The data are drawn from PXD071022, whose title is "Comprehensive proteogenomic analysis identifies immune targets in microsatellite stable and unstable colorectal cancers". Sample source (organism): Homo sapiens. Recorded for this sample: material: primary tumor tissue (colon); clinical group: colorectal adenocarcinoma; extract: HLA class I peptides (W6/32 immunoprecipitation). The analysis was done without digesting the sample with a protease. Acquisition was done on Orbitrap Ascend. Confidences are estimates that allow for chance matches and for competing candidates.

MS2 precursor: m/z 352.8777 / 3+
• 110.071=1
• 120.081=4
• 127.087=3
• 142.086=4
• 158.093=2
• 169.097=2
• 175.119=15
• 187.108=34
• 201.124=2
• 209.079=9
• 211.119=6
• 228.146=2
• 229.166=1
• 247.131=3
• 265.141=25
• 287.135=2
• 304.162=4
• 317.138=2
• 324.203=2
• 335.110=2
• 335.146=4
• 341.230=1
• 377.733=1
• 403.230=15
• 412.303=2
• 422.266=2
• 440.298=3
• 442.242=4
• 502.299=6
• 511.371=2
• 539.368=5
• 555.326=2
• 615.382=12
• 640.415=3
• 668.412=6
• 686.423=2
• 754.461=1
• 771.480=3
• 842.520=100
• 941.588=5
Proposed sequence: DVARLVVER
Confidence: 99%
Theoretical neutral mass: 1055.6087 Da; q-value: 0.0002; Protein match: Integrator complex subunit 1 (INTS1, Q8N201); Protein positions: 1088-1096; Protein's organism: Homo sapiens; Order taken from the database: none
Interpreted peaks: y1 = 175.119, y2 = 304.162, y3 = 403.230, y4 = 502.299, y5 = 615.382, y6 = 771.480, y7 = 842.520, y8 = 941.588, b4 = 442.242, b5 = 555.326, y1-NH3 = 158.093, y2-NH3 = 287.135, y6-NH3 = 754.461, y6-NH3 2+ = 377.733, a2 = 187.108, internal AR = 228.146, internal ARL = 341.230, internal VARL = 440.298